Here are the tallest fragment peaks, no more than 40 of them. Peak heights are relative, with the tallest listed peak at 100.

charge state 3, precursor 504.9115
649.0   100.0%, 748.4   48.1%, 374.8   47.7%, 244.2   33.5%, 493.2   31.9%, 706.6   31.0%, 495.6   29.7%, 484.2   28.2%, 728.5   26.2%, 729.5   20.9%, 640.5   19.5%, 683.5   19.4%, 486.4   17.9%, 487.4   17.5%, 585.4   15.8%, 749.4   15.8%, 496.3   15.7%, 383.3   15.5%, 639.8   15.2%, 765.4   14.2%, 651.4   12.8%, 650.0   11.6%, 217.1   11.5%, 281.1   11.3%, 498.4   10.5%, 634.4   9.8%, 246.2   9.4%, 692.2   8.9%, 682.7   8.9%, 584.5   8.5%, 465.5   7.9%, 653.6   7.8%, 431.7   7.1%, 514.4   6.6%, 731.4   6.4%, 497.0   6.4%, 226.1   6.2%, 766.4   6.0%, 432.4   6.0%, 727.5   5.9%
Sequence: TDEKYQPFEEVK (very high)
Modified residues: none | Calculated mass: 1511.7144 Da | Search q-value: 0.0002 | From protein: peptidylprolyl isomerase (prsA, Q185D5) | Residues: 332-343 | Observed mass: 1511.713 Da
Peak labels: 217.1 -> b2 | 246.2 -> y2 | 374.8 -> y6^2 | 383.3 -> b6^2 | 431.7 -> b7^2 | 496.3 -> b8-H2O^2 | 584.5 -> y9^2 | 634.4 -> b10^2 | 649.0 -> y10^2 | 651.4 -> y5 | 706.6 -> y11^2 | 731.4 -> y6-NH3 | 748.4 -> y6 | 749.4 -> y6 isotope | 765.4 -> b6 | 766.4 -> b6 isotope

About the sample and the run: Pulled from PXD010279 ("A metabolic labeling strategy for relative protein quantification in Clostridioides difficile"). The sample was taken from Clostridioides difficile 630. The study establishes 15N metabolic labeling for relative protein quantification in Clostridioides difficile 630Δerm. Cytosolic proteomes of cells grown in complex medium (BHI) and two minimal media (CDMM, CDCM), harvested in late exponential and early stationary phase in biological triplicates, were spiked with a 15N-labelled heavy standard and compared with label-free quantification (NSAF, LFQ). Sample details: strain: 630Δerm; material: cells; extract: cytosolic protein fraction; medium: brain heart infusion (BHI) complex medium; time: late exponential phase; internal standard: 15N-labelled cells grown on 15N-CDCM. The proteins underwent trypsin digestion. For these measurements the instrument was LTQ Orbitrap Velos and fragmentation was done by CID. Expect fragment mass errors of up to 0.5 m/z.